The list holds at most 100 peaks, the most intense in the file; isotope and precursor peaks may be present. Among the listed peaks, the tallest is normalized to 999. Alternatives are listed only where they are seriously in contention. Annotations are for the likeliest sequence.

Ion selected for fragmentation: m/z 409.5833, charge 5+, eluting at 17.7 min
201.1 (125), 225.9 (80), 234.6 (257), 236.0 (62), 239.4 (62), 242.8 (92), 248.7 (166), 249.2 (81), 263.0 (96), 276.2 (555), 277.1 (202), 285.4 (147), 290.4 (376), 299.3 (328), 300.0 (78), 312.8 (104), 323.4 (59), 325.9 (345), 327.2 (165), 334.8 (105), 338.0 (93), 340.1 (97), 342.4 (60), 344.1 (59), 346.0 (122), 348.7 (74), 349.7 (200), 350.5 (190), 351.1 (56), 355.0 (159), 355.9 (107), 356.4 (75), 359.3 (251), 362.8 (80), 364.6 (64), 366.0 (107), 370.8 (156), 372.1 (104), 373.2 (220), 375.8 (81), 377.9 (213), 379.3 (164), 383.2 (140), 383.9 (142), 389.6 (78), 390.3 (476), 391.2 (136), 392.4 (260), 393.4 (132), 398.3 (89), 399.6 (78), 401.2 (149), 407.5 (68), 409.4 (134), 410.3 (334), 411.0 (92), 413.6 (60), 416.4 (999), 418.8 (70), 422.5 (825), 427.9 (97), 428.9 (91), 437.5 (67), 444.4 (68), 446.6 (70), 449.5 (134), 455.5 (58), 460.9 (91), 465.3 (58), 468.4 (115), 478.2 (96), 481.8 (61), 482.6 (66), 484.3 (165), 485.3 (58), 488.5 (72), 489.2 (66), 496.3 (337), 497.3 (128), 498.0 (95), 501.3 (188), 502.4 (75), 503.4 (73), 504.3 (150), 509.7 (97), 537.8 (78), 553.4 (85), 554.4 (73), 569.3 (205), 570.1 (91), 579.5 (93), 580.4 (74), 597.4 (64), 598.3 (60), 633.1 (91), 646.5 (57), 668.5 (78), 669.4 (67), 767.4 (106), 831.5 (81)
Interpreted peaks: 422.5 [b12+++]; 276.2 [y2]; 390.3 [y3]; 496.3 [b4]; 299.3 [b5++]; 359.3 [b3]; 248.7 [b4++]; 391.2 [y3 iso1]; 497.3 [b4 iso1]; 427.9 [b8++]; 478.2 [b9++ or b4-H2O]; 633.1 [b12++ or y5]; 597.4 [b5]
Possible peptides: {"SRDHTVSATHGDM(ox)DQNTR": 0.99}
PTMs: oxidation on M13; Formula: C78H126N30O33S; Monoisotopic mass: 2042.8824 Da; Bonds covered: 7 of 17; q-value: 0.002

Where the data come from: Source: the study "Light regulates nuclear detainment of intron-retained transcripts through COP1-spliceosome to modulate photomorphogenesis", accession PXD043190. The sample originates from Arabidopsis thaliana. Sample details: genotype: DCS4 overexpression (Flag tag); treatment: immunoprecipitation bait DCS4 (Flag tag). Digestion enzyme: trypsin. MS instrument: Orbitrap Fusion | fragmentation: HCD. Fragment m/z values are accurate only to about 0.5.